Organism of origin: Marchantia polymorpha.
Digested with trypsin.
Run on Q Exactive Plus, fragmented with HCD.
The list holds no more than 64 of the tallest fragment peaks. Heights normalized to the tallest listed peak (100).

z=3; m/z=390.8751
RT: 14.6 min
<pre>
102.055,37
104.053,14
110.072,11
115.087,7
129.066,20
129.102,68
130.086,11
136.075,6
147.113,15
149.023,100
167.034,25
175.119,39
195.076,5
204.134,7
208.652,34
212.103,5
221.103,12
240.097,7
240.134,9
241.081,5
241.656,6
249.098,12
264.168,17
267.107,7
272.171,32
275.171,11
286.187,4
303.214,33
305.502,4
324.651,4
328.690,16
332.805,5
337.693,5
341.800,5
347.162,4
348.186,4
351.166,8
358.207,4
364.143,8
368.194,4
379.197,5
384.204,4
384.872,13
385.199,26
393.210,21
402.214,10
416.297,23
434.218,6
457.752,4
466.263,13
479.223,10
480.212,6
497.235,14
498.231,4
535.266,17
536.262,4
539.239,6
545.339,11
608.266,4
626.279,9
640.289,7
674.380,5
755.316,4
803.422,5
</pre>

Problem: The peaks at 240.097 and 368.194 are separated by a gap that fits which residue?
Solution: The residue matching the gap of 128.097 is lysine (K), residue mass 128.095.

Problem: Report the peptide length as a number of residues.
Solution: 9 residues.

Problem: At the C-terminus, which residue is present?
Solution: R, that is, arginine.

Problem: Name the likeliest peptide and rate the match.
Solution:
1. [-17.0265]-QQKEEELKR, probability 0.99

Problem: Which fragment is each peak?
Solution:
175.12,y1+
102.06,imm E
208.65,y3++
303.21,y2+
385.20,parent-NH3+++
416.30,y3+
393.21,y6-H2O++
264.17,y4-H2O++
328.69,y5-H2O++
497.24,b4+
384.87,parent-H2O+++
466.26,y7++
545.34,y4+
479.22,b4-H2O+
402.21,y6++
626.28,b5+
351.17,b3-NH3+
240.10,b2+
480.21,b4-NH3+
803.42,y6+
674.38,y5+
212.10,a2+
337.69,y5++
286.19,y2-NH3+
457.75,y7-NH3++
608.27,b5-H2O+
755.32,b6+
368.19,b3+

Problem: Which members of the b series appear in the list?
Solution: b2, b3, b4, b5 and b6.

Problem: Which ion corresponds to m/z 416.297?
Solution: mz=416.297; ion=y3+; description=the last 3 residues (LKR), charge 1+